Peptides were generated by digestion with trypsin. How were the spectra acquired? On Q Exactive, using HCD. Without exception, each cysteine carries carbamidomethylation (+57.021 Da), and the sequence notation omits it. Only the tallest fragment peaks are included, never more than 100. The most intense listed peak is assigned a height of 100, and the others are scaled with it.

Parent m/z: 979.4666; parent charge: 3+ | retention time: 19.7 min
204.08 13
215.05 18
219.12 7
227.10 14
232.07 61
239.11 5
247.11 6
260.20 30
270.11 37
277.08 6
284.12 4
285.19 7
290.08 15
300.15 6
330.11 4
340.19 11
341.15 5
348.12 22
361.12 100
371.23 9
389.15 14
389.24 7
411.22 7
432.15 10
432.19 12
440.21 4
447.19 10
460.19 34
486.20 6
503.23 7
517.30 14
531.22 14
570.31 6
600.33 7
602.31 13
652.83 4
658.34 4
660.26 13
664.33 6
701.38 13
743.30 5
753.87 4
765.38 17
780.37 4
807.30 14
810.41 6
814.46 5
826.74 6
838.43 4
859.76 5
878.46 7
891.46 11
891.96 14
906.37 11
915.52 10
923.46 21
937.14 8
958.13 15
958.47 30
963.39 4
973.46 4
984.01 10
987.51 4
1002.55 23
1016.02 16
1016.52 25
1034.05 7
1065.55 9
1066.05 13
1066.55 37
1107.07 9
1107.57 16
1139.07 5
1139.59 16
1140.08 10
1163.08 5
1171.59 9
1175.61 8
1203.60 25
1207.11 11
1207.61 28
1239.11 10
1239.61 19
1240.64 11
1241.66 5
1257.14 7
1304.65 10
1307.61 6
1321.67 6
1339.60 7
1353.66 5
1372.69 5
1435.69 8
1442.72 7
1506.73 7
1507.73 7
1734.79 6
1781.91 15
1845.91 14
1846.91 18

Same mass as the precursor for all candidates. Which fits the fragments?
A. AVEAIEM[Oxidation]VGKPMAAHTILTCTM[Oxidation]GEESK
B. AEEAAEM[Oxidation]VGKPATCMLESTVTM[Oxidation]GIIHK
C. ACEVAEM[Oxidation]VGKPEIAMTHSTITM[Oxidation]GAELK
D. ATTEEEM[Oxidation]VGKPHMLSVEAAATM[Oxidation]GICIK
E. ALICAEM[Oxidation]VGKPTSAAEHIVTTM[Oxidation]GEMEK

C. Matched b and y ion counts: 1 for A, 0 for B, 30 for C, 2 for D and 0 for E.

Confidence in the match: near certain
Annotated peaks: 204.08 is a(2), 219.12 is M[Oxidation]V-CO internal, 227.10 is PE internal, 232.07 is b(2), 239.11 is TH internal, 247.11 is M[Oxidation]V internal, 260.20 is y(2), 277.08 is EM[Oxidation] internal, 285.19 is VGK internal, 290.08 is CE internal, 300.15 is EVA internal, 330.11 is AEM[Oxidation]-H2O internal, 340.19 is PEI internal, 348.12 is AEM[Oxidation] internal, 361.12 is b(3), 371.23 is y(3)-H2O, 389.15 is CEV internal, 389.24 is y(3), 411.22 is PEIA internal, 432.19 is a(4), 447.19 is VAEM[Oxidation] internal, 460.19 is b(4), 503.23 is a(5), 517.30 is y(5), 531.22 is b(5), 570.31 is y(11)-CH4SO²⁺, 600.33 is y(6)-CH4SO, 602.31 is y(11)²⁺, 652.83 is y(12)²⁺, 660.26 is b(6), 664.33 is y(6), 701.38 is y(7)-CH4SO, 743.30 is b(7)-CH4SO, 753.87 is y(14)²⁺, 765.38 is y(7), 807.30 is b(7), 810.41 is y(15)²⁺, 814.46 is y(8)-CH4SO, 878.46 is y(8), 891.46 is y(17)-CH4SO²⁺, 891.96 is y(17)-CH4SO²⁺ isotope, 906.37 is b(8), 923.46 is y(17)²⁺, 958.13 is precursor-CH4SO³⁺, 958.47 is precursor-CH4SO³⁺ isotope, 963.39 is b(9), 973.46 is precursor-H2O³⁺, 984.01 is y(19)-CH4SO²⁺, 987.51 is y(18)²⁺, 1002.55 is y(10)-CH4SO, 1016.02 is y(19)²⁺, 1016.52 is y(19)²⁺ isotope, 1065.55 is y(20)²⁺, 1066.05 is y(20)²⁺ isotope, 1066.55 is y(10), 1107.07 is y(21)-CH4SO²⁺, 1107.57 is y(21)-CH4SO²⁺ isotope, 1139.07 is y(21)²⁺, 1203.60 is y(11), 1207.11 is y(23)-CH4SO²⁺, 1207.61 is y(23)-CH4SO²⁺ isotope, 1239.11 is y(23)²⁺, 1239.61 is y(23)²⁺ isotope, 1304.65 is y(12), 1435.69 is y(13), 1442.72 is y(14)-CH4SO, 1506.73 is y(14), 1507.73 is y(14) isotope, 1781.91 is y(17)-CH4SO, 1845.91 is y(17), 1846.91 is y(17) isotope